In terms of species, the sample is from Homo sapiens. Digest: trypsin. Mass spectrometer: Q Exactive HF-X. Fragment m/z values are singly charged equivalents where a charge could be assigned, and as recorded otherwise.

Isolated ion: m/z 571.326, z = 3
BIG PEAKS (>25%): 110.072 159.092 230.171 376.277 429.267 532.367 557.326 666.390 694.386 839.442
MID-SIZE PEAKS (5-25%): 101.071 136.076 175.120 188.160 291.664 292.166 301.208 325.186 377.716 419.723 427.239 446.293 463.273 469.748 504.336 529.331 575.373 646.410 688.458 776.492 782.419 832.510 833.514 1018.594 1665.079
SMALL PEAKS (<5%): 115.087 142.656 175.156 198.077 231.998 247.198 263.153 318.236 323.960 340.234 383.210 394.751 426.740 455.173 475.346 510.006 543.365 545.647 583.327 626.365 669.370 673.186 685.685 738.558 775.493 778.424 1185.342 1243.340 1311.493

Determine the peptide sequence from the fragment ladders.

The neutral mass of the precursor (m/z 571.326, 3+) is 1710.956 Da.

The y-ion series, read from the C-terminus, with a start of 19.018 (water plus a proton):
y1 376.277: +357.259 = K(+229.16)
y2 475.346: +99.069 = V
y3 532.367: +57.021 = G
y ion 688.458: +156.091 = a gap (could be R, or G + V, in either order)
y ion 775.493: +87.035 = S
y ion 832.510: +57.017 = G
y ion 1018.594: +186.084 = W
The gap from the last y ion to the whole peptide (MH+) is 693.37, which corresponds to an unassigned stretch

The b series is read from the N-terminus and starts from a proton (1.007):
b1 301.208: +300.201 = A with the terminal +229.16
b2 429.267: +128.059 = Q
b3 557.326: +128.059 = Q
b4 694.386: +137.060 = H

Putting the steps together: [TMT6plex]-AQQHWGS[156.091 Da]GVK[TMT6plex]. This is not a full sequence.

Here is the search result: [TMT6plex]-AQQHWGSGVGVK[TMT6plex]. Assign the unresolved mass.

- GV: calculated 156.090, observed 156.091
Whole peptide: calculated 1710.957 Da, measured 1710.956.

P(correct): 0.99
Peak identities:
| m/z | ion |
|---|---|
| 557.326 | b3 |
| 110.072 | H immonium |
| 230.171 | whole tag |
| 159.092 | W immonium |
| 376.277 | y1 |
| 666.390 | a4 |
| 694.386 | b4 |
| 532.367 | y3 |
| 429.267 | b2 |
| 529.331 | a3 |
| 101.071 | Q immonium |
| 688.458 | y5 |
| 832.510 | y7 |
| 301.208 | b1 |
| 1018.594 | y8 |
| 475.346 | y2 |
| 775.493 | y6 |